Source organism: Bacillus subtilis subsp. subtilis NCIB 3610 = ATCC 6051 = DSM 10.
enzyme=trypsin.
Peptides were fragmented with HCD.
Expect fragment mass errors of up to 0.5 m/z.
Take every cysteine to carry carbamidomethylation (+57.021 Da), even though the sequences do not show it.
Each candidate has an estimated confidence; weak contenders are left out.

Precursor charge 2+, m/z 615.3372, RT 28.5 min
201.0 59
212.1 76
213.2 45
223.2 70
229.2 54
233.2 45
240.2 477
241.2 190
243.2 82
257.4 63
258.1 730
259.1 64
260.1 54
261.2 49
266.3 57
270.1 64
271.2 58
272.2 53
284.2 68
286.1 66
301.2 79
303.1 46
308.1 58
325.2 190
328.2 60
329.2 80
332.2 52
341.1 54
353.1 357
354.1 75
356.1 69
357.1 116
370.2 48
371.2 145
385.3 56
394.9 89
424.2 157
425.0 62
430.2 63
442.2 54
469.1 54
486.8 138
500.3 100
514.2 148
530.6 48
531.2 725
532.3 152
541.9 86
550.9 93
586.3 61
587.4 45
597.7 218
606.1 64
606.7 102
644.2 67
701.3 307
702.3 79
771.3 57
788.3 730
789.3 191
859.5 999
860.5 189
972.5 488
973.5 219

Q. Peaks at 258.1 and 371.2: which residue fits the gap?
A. They sit 113.1 apart, and that matches leucine or isoleucine (L/I) (residue mass 113.1).

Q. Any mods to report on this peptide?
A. No, none.

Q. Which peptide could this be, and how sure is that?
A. EQIASGIPMKR
Est. probability: 99%
Close rivals: none found

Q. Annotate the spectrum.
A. 859.5 y(8); 258.1 b(2); 788.3 y(7); 531.2 y(4); 972.5 y(9); 240.2 b(2)-H2O; 353.1 b(3)-H2O; 701.3 y(6); 973.5 y(9) M+1; 789.3 y(7) M+1; 860.5 y(8) M+1; 424.2 b(4)-H2O; 532.3 y(4) M+1; 514.2 y(4)-NH3; 371.2 b(3); 486.8 y(9)^2; 550.9 y(10)^2; 394.9 y(7)^2; 541.9 y(10)-H2O^2; 702.3 y(6) M+1; 644.2 y(5); 286.1 y(2)-NH3; 430.2 y(8)^2; 586.3 b(6); 771.3 y(7)-NH3; 442.2 b(4); 303.1 y(2)